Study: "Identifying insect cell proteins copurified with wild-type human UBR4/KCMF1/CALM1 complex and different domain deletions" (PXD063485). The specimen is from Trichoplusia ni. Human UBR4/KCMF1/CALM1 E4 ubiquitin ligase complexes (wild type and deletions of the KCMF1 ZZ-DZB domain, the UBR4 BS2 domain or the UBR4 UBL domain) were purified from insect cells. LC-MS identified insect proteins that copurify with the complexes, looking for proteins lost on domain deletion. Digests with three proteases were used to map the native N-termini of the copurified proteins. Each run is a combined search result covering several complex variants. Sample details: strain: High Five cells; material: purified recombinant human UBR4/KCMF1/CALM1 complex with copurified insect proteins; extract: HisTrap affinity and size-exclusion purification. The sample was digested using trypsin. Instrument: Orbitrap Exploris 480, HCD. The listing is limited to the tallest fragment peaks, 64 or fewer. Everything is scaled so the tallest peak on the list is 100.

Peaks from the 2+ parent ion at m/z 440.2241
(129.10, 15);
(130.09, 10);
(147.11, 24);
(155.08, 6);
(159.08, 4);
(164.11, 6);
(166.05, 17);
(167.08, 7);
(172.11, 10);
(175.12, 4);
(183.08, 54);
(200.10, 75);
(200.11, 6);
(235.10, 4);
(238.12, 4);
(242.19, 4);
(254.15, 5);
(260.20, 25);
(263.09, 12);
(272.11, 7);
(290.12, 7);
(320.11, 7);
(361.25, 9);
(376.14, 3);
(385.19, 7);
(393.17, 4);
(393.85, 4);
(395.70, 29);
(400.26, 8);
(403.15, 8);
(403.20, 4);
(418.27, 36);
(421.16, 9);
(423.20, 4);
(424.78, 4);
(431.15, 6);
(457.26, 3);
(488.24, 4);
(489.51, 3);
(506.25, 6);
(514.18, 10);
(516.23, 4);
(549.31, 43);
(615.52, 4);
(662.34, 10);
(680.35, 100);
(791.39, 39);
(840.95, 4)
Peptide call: AQMMGTLK, 0.99
Formula: C36H66N10O11S2
Precursor mass error: -2.0 ppm
Explained intensity: 80%
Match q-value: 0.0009
Measured neutral mass: 878.434 Da
Annotated peaks: 147.11 -> y1, 260.20 -> y2, 361.25 -> y3, 418.27 -> y4, 549.31 -> y5, 680.35 -> y6, 200.10 -> b2, 129.10 -> y1-H2O, 130.09 -> y1-NH3, 242.19 -> y2-H2O, 400.26 -> y4-H2O, 662.34 -> y6-H2O, 791.39 -> y7-NH3, 395.70 -> y7-H2O++, 183.08 -> b2-NH3, 172.11 -> a2, 159.08 -> int. GT, 235.10 -> int. MM-CO, 263.09 -> int. MM, 272.11 -> int. MGT-H2O, 290.12 -> int. MGT, 320.11 -> int. MMG, 403.20 -> int. MGTL, 421.16 -> int. MMGT